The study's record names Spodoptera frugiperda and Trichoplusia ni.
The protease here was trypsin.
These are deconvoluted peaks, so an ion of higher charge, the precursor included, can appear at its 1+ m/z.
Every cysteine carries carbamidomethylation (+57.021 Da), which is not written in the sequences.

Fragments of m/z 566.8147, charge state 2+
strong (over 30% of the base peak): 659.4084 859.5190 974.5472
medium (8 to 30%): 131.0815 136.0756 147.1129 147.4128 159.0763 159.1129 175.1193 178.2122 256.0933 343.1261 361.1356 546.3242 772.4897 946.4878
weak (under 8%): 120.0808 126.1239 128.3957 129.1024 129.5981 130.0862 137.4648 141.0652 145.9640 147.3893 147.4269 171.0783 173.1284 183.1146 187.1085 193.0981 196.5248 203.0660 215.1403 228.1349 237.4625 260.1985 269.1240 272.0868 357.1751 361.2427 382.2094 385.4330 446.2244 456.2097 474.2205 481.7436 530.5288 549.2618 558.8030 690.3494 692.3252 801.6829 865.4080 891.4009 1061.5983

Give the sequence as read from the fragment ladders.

The 2+ precursor at m/z 566.8147 corresponds to a neutral mass of 1131.615 Da.

y series, reading in from the C-terminus, initial value water plus a proton (19.018):
y1 147.1129: +128.0951 = K
y2 260.1985: +113.0856 = L/I
y3 361.2427: +101.0442 = T
y5 546.3242: +185.0815 = a gap, perhaps A + N, or G + Q
y6 659.4084: +113.0842 = L/I
y7 772.4897: +113.0813 = L/I
y8 859.5190: +87.0293 = S
y9 974.5472: +115.0282 = D
y10 1061.5983: +87.0511 = S
Between the last y ion and the whole peptide (MH+): 71.02 = A

Stepping through the b ions from the N-terminus, beginning from a proton (1.007):
b2 159.0763: +158.0690 = a gap, perhaps A + S, or G + T
b4 361.1356: +202.0593 = a gap, perhaps A + M, or D + S
b5 474.2205: +113.0849 = L/I

That gives ASDSLL<gap 185.0815>TLK; these steps do not settle the rest. L = Leu or Ile.

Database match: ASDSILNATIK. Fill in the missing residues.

Gap 185.0815 -> NA (185.080)
Total: 1131.614 Da calculated, 1131.615 Da from the precursor.

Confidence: very strong
Identified fragments: y_1-H2O at 129.10, y_1-NH3 at 130.09, a_2 at 131.08, b_2-H2O at 141.07, y_1 at 147.11, b_2 at 159.08, int(SD) at 203.07, int(TI) at 215.14, int(LN) at 228.13, b_3-H2O at 256.09, y_2 at 260.20, b_4-H2O at 343.13, b_4 at 361.14, y_3 at 361.24, a_5 at 446.22, b_5-H2O at 456.21, b_5 at 474.22, y_5 at 546.32, y_6 at 659.41, y_7 at 772.49, y_8 at 859.52, y_9 at 974.55, y_10 at 1061.60